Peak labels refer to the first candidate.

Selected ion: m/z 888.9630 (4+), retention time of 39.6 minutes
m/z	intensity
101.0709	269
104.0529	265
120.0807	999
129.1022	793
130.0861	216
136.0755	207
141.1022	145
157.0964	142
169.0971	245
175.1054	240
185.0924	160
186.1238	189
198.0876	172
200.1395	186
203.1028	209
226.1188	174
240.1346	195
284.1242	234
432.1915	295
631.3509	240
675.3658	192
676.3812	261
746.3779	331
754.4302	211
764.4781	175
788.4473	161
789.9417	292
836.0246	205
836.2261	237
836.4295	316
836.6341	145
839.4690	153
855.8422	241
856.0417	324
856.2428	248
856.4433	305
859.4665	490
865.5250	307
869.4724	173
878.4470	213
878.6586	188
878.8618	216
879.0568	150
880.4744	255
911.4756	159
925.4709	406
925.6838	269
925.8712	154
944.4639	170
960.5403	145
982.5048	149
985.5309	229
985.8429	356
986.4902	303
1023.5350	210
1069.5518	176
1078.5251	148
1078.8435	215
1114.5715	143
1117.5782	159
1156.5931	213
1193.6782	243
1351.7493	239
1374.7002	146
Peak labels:
y7: 764.4781
y8: 865.5250
y12: 1193.6782
y14: 1351.7493
y14++: 676.3812
y16++: 754.4302
y17++: 789.9417
y18++: 839.4690
y29+++: 985.5309
y33+++: 1117.5782
b2: 203.1028
y1-H2O: 129.1022
y1-NH3: 130.0861
y20-H2O++: 960.5403
b2-H2O: 185.0924
a2: 175.1054
internal GPE: 284.1242
immonium F: 120.0807
immonium Y: 136.0755
First choice: TTGPEIWNDTEGKADIFVAGVGTGGTITGVGKYLK
Confidence in the match: probable, 90%
Other candidates: none
Theoretical neutral mass: 3551.8148 Da
Error: +2.3 ppm
Matched intensity: 35%
Bonds covered: 9 of 34
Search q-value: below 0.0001
Species: Akkermansia muciniphila
Observed mass: 3551.823 Da
Residues whose order the peaks leave open: G3-I6, W7-F17, G20-V21, G22-T23, G24-I27, G29-K35

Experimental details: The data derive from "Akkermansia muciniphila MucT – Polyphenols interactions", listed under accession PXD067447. Biological source: Akkermansia muciniphila ATCC BAA-835. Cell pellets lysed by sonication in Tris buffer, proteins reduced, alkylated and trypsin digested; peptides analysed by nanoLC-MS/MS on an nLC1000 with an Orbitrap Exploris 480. Recorded for this sample: strain: MucT (ATCC BAA-835); material: cells; medium: basal medium; treatment: vehicle control; time: 21 h. Digest: trypsin. Precursors were fragmented using HCD; instrument: Orbitrap Exploris 480.